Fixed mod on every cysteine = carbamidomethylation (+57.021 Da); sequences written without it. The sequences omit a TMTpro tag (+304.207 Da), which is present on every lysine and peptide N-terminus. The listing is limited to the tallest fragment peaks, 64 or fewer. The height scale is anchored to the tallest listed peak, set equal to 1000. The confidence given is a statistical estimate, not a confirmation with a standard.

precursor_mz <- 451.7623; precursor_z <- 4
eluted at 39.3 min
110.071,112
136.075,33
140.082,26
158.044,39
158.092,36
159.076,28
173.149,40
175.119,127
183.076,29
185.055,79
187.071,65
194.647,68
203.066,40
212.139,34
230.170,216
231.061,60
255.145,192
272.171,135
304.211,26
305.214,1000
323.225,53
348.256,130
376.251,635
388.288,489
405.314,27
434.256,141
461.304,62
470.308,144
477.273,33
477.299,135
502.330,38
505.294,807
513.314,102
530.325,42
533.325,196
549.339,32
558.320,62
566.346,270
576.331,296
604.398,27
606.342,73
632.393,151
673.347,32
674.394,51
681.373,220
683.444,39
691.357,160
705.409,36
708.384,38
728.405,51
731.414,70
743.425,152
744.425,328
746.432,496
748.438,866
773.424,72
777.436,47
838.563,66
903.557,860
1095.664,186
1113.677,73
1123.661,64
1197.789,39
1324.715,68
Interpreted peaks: 566.35 is y2 | 681.37 is y3 | 1113.68 is y4 | 376.25 is b1 | 505.29 is b2 | 576.33 is b3 | 691.36 is b4 | 1123.66 is b5 | 1095.66 is y4-H2O | 606.34 is y5-NH3++ | 558.32 is b3-H2O | 673.35 is b4-H2O | 348.26 is a1 | 477.30 is a2 | 305.21 is cleaved tag
Best candidate: AEADKN(deam)DK
Estimated confidence: 0.99
Competing matches: n/a
PTMs: deamidation on N6
Molecular formula: C59[13C]21H133N13[15N]6O26
Theoretical neutral mass: 1803.0196 Da
Measured neutral mass: 1803.020 Da

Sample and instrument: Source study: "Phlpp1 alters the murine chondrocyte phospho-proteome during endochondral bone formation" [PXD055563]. This sample is of Mus musculus origin. Experimental condition: material: chondrocytes; extract: total protein (unenriched); fraction: 09. Enzyme used for proteolysis: trypsin. MS instrument: Orbitrap Fusion Lumos.